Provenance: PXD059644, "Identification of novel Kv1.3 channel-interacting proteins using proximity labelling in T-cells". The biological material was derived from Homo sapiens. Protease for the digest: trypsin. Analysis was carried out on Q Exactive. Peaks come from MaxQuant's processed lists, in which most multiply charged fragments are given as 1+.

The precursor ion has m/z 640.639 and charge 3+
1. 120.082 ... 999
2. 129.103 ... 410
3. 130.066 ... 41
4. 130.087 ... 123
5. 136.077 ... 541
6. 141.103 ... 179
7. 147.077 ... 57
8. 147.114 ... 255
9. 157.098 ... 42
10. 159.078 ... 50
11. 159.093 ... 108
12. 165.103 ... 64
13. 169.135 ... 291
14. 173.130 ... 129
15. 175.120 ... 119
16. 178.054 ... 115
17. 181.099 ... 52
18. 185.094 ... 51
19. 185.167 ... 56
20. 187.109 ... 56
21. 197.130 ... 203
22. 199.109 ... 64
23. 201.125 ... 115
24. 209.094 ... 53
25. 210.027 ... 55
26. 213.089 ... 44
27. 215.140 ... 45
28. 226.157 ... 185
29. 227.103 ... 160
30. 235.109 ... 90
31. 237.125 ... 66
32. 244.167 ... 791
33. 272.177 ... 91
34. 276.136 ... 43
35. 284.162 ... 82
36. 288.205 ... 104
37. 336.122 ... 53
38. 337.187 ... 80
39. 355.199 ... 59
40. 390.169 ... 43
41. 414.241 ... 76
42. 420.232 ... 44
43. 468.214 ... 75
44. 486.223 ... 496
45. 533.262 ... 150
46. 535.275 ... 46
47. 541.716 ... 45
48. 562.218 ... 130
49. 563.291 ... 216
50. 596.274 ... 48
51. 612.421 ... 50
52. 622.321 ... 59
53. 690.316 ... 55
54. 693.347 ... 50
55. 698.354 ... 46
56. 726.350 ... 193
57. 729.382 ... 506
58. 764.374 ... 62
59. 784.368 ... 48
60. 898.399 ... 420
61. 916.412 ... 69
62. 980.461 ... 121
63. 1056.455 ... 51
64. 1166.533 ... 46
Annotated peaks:
mz,ion
120.08,imm. F
244.17,y2
136.08,imm. Y
729.38,y7
486.22,internal-PVSSD
898.40,b8-18
129.10,y1-18
169.14,internal-PV-28
147.11,y1
563.29,b5-18
197.13,internal-PV
726.35,b6-18
226.16,y2-18
227.10,b2
533.26,y5
562.22,internal-PEYGD
130.09,y1-17
284.16,internal-PVS
337.19,b3-18
916.41,b8
199.11,a2
355.20,b3
187.11,internal-VS
209.09,b2-18
336.12,internal-YGD
185.09,internal-DP-28
596.27,b10(2+)
213.09,internal-DP
390.17,internal-PEY
276.14,internal-FQ
Putative peptide: EPKPEYGDFQPVSSDPK (90%)
Calculated monoisotopic mass: 1918.8949 Da; Explained intensity: 74%; Backbone bonds with an ion: 7 of 16; Protein's organism: Homo sapiens; Order not fixed by the main ion series: E1-P2, P4-D8, F9-Q10, P11-V12, S13-D15